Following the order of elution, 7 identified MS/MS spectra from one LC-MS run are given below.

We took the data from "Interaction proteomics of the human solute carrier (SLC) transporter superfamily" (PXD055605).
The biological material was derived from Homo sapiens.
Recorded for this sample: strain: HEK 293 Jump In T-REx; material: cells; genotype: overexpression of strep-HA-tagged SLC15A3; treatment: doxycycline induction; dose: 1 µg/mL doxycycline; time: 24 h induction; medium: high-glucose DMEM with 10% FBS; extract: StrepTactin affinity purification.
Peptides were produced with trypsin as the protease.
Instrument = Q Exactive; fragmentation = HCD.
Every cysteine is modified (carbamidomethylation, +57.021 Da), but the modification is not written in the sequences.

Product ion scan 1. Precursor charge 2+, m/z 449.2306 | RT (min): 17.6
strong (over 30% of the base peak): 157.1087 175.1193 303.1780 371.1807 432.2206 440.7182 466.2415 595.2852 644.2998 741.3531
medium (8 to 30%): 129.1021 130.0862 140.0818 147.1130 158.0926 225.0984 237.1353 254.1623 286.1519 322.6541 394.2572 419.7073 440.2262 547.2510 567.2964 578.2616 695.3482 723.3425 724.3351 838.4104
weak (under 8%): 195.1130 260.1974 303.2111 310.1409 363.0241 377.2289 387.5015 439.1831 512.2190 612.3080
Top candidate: RPPDEQR (confident)
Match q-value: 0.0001
Precursor neutral mass: 896.447 Da
Fragment matches: y1-H2O+ 157.1087 | y1-NH3+ 158.0926 | y1+ 175.1193 | int PP 195.1130 | b2-NH3+ 237.1353 | b2+ 254.1623 | y2-NH3+ 286.1519 | y2+ 303.1780 | int PPD 310.1409 | y5++ 322.6541 | y6++ 371.1807 | y3+ 432.2206 | int PPDE 439.1831 | p-H2O++ 440.2262 | p-NH3++ 440.7182 | b4+ 466.2415 | y4+ 547.2510 | b5-NH3+ 578.2616 | b5+ 595.2852 | y5+ 644.2998 | a6+ 695.3482 | b6+ 723.3425 | y6+ 741.3531

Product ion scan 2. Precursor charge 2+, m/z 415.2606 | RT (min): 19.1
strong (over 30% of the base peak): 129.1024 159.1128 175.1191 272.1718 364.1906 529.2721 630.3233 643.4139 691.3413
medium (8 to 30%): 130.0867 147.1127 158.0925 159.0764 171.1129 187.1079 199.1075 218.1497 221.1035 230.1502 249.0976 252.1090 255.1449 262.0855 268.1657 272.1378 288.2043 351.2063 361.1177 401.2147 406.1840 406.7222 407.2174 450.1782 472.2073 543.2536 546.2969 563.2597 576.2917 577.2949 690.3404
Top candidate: SVTKPVAK (probable)
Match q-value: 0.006
Precursor neutral mass: 828.507 Da
Fragment matches: y1-H2O+ 129.1024 | y1-NH3+ 130.0867 | y1+ 147.1127 | a2+ 159.1128 | b2+ 187.1079 | y2+ 218.1497 | int PVA 268.1657 | y6+ 643.4139

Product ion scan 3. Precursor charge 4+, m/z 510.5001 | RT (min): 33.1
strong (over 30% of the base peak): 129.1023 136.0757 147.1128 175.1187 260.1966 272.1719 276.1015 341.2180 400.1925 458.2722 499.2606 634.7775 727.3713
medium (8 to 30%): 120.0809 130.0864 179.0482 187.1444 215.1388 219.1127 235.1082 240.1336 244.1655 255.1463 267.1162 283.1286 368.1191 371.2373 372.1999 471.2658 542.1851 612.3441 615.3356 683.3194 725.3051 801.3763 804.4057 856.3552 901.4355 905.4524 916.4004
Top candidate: KEIQNGNLHESDSESVPR (probable)
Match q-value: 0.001
Precursor neutral mass: 2037.971 Da
Fragment matches: y1+ 175.1187 | b2-H2O+ 240.1336 | y2-NH3+ 255.1463 | y2+ 272.1719 | y3+ 371.2373 | y4+ 458.2722 | b12++ 683.3194
Likely co-fragmented peptide: RGGEVLDSSHDDIK/3 at m/z 509.92, with y1+ 147.1128 | y2+ 260.1966 | b4+ 400.1925 | b5+ 499.2606 | b6+ 612.3441 | b7+ 727.3713 | y7+ 801.3763 | b9+ 901.4355 | y8+ 916.4004

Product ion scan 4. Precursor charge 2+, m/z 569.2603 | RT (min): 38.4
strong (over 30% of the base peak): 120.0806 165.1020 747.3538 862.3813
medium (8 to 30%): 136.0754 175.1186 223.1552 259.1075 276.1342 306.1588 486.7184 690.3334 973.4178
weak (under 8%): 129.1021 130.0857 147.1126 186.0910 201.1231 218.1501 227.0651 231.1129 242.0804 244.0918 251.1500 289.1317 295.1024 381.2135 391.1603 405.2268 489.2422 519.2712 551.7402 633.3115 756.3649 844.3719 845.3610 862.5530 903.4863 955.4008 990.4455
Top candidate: FQDGGNNVMR (confident)
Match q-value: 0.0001
Precursor neutral mass: 1136.506 Da
Fragment matches: imm. F 120.0806 | y1+ 175.1186 | int QD 244.0918 | b2-NH3+ 259.1075 | b2+ 276.1342 | y2-NH3+ 289.1317 | y2+ 306.1588 | b3+ 391.1603 | y3+ 405.2268 | y9-H2O++ 486.7184 | y4+ 519.2712 | y5+ 633.3115 | y6+ 690.3334 | y7+ 747.3538 | y8-H2O+ 844.3719 | y8-NH3+ 845.3610 | y8+ 862.3813 | y9-NH3+ 973.4178 | y9+ 990.4455

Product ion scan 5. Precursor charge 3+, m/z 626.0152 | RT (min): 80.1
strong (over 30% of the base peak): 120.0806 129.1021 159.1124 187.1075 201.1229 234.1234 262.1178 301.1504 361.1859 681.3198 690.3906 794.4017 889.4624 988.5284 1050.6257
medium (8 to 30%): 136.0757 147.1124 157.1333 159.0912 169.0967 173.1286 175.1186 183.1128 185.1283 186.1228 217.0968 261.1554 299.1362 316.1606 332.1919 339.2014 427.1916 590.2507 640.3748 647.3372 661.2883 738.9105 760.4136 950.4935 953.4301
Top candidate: SVNVPSNQPSLLGLHSVK (probable)
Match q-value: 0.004
Precursor neutral mass: 1875.024 Da
Fragment matches: y1-H2O+ 129.1021 | y1+ 147.1124 | a2+ 159.1124 | b2-H2O+ 169.0967 | b2+ 187.1075 | int PSN 299.1362 | b3+ 301.1504 | int PSNQ 427.1916 | y6+ 640.3748 | b7-NH3+ 681.3198 | y13++ 690.3906 | y14++ 738.9105 | y10+ 1050.6257
Likely co-fragmented peptide: NFVELTDVANK/2 at m/z 625.32, with y2+ 261.1554 | b2+ 262.1178 | y3+ 332.1919 | b3+ 361.1859 | y6+ 647.3372 | y7+ 760.4136 | y8+ 889.4624 | y9+ 988.5284

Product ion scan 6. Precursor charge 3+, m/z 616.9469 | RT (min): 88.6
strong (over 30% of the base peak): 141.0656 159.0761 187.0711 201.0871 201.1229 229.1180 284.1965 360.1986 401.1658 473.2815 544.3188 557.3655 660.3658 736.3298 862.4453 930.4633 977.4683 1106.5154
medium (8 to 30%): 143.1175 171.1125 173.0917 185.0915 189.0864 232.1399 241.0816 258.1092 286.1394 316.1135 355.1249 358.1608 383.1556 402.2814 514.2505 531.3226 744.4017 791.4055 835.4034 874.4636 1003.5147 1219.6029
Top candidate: ADAEENLEDAMEEVRK (confident)
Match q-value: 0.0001
Precursor neutral mass: 1847.819 Da
Fragment matches: a2+ 159.0761 | b2+ 187.0711 | b3+ 258.1092 | int DAE 316.1135 | int LED 358.1608 | y3+ 402.2814 | y4+ 531.3226 | y5+ 660.3658 | y6+ 791.4055 | y7+ 862.4453 | y8+ 977.4683 | y9+ 1106.5154 | y10+ 1219.6029

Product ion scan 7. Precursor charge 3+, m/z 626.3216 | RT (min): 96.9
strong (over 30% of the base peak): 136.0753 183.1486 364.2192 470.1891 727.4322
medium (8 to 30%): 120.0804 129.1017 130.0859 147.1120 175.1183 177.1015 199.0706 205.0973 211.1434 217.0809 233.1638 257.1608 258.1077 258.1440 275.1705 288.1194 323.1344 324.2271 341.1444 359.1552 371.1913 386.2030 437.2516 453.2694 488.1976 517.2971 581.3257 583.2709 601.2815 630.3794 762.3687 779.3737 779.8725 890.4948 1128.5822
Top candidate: ETQELVSEAYPILEQK (confident)
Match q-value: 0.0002
Precursor neutral mass: 1875.943 Da
Fragment matches: y1-H2O+ 129.1017 | y1-NH3+ 130.0859 | imm. Y 136.0753 | y1+ 147.1120 | int PI-CO 183.1486 | int SE-H2O 199.0706 | int PI 211.1434 | int SE 217.0809 | y2-H2O+ 257.1608 | int QE 258.1077 | y2-NH3+ 258.1440 | y2+ 275.1705 | int SEA 288.1194 | int PIL 324.2271 | b3-H2O+ 341.1444 | b3+ 359.1552 | y6++ 364.2192 | int QEL 371.1913 | y3-H2O+ 386.2030 | int PILE 453.2694 | b4-H2O+ 470.1891 | b4+ 488.1976 | y4+ 517.2971 | int PILEQ 581.3257 | b5-H2O+ 583.2709 | b5+ 601.2815 | y5+ 630.3794 | y6+ 727.4322 | y7+ 890.4948